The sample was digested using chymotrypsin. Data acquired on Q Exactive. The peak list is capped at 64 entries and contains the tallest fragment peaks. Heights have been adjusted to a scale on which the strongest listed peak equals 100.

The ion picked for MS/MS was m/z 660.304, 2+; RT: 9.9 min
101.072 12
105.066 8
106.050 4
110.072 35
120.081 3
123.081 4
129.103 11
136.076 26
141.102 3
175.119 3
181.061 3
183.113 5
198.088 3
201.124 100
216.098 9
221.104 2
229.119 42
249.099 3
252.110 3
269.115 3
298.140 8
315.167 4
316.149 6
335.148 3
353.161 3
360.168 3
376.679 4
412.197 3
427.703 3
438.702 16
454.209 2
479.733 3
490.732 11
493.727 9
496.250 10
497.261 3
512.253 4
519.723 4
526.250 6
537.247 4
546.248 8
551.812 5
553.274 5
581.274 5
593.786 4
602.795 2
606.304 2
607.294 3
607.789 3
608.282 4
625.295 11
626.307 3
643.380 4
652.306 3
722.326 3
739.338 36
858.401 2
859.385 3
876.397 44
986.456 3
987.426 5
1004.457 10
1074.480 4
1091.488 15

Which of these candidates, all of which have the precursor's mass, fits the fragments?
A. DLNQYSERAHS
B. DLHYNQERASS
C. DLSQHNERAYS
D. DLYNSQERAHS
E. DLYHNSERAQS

Result: C, DLSQHNERAYS. b and y ions matched: 6 for A, 6 for B, 16 for C, 6 for D and 6 for E.

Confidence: near certain
What each peak is: {"y1": 106.050, "y2": 269.115, "y4": 496.250, "y5": 625.295, "y6": 739.338, "y7": 876.397, "y7(2+)": 438.702, "y8": 1004.457, "y9": 1091.488, "y9(2+)": 546.248, "y10(2+)": 602.795, "b2": 229.119, "b3": 316.149, "b5": 581.274, "b8(2+)": 490.732, "b9(2+)": 526.250, "y8-NH3": 987.426, "y8-H2O(2+)": 493.727, "y9-H2O(2+)": 537.247, "y10-H2O(2+)": 593.786, "b3-H2O": 298.140, "a2": 201.124, "a5": 553.274, "int SQ-H2O": 198.088, "int SQ": 216.098, "int HN": 252.110, "immonium Q": 101.072, "immonium H": 110.072, "immonium Y": 136.076}